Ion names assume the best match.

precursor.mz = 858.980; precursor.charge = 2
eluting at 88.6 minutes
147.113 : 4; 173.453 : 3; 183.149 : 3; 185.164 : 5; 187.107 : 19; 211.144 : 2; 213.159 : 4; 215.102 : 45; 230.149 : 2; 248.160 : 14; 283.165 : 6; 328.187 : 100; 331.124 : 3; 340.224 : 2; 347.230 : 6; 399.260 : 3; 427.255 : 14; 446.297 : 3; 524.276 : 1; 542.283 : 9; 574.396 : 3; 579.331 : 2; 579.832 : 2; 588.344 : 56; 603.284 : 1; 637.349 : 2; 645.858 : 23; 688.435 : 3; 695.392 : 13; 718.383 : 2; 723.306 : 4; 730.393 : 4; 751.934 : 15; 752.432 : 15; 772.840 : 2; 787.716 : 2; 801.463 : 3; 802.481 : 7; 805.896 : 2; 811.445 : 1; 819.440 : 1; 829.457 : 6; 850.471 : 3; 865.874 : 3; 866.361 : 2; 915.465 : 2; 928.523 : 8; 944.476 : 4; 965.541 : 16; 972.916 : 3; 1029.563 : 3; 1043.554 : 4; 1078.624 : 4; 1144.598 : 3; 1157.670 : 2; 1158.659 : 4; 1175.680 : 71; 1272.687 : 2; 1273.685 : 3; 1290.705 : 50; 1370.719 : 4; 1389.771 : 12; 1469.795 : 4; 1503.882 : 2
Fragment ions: 328.187 [b3], 1175.680 [y10], 588.344 [y10++], 1290.705 [y11], 215.102 [b2], 645.858 [y11++], 187.107 [a2], 965.541 [y8], 752.432 [y13++ isotope], 751.934 [y13++], 248.160 [y2], 427.255 [b4], 695.392 [y12++], 1389.771 [y12], 542.283 [b5], 802.481 [y7], 347.230 [y3], 185.164 [internal VL-CO], 213.159 [internal VL], 1469.795 [b13], 1078.624 [y9], 1158.659 [y10-NH3], 1370.719 [b12], 147.113 [y1], 730.393 [internal PIYNNK], 801.463 [y14++], 446.297 [y4], 574.396 [y5], 688.435 [y6], 1273.685 [y11-NH3], 399.260 [a4], 850.471 [parent-NH3++], 183.149 [internal PI-CO], 1157.670 [y10-H2O], 1272.687 [y11-H2O], 230.149 [y2-H2O], 211.144 [internal PI], 579.832 [y10-NH3++], 637.349 [y11-NH3++], 579.331 [y10-H2O++], 524.276 [b5-H2O]
Suggested sequence: DVLVDPIYNNKVVTK (99%)
Modified residues: none
Molecular formula: C78H129N19O24
Calculated monoisotopic mass: 1715.9458 Da
Bond coverage: 14 of 14
Taxon: [Clostridium] asparagiforme

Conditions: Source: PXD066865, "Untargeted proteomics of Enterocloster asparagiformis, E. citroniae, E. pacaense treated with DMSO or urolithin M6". The sample: material: cell lysate; treatment: vehicle (DMSO); time: 4 h. Digestion protease: trypsin. The experiment used Orbitrap Fusion as its mass spectrometer.